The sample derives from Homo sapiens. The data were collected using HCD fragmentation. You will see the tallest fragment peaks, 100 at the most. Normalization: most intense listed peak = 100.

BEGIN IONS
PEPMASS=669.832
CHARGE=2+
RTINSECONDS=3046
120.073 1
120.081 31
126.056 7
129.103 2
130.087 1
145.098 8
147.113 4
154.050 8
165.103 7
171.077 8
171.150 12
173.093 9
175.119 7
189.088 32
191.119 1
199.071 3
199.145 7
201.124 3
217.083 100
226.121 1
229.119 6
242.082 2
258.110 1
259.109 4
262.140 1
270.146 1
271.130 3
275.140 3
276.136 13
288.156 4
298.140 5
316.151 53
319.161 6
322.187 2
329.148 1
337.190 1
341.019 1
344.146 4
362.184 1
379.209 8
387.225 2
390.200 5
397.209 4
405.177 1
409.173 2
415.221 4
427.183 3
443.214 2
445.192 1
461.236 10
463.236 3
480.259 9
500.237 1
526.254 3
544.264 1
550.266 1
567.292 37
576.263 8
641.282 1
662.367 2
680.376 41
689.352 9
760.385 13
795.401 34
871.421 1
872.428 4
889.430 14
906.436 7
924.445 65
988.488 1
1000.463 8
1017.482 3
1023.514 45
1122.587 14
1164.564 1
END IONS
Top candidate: SEVVEDISTGFR, very high
Mods: none; Molecular formula: C57H91N15O22; Theoretical neutral mass: 1337.6463 Da; Share of listed intensity explained: 76%; Source protein: Tyrosine-protein kinase ITK/TSK (ITK, Q08881); Organism: Homo sapiens
Explained peaks: imm F at 120.08, int(VV-CO) at 171.15, y1 at 175.12, a2 at 189.09, b2-H2O at 199.07, int(VV) at 199.15, int(IS) at 201.12, b2 at 217.08, int(EV) at 229.12, a3 at 288.16, b3-H2O at 298.14, b3 at 316.15, y2 at 322.19, int(VED) at 344.15, y3-NH3 at 362.18, y3 at 379.21, a4 at 387.23, b4-H2O at 397.21, b4 at 415.22, int(VVED) at 443.21, int(EDIS) at 445.19, y4-NH3 at 463.24, y4 at 480.26, b5-H2O at 526.25, b5 at 544.26, y5-NH3 at 550.27, y5 at 567.29, b6-H2O at 641.28, y6-H2O at 662.37, y6 at 680.38, y7 at 795.40, y8-H2O at 906.44, y8 at 924.45, b10 at 1017.48, y9 at 1023.51, y10 at 1122.59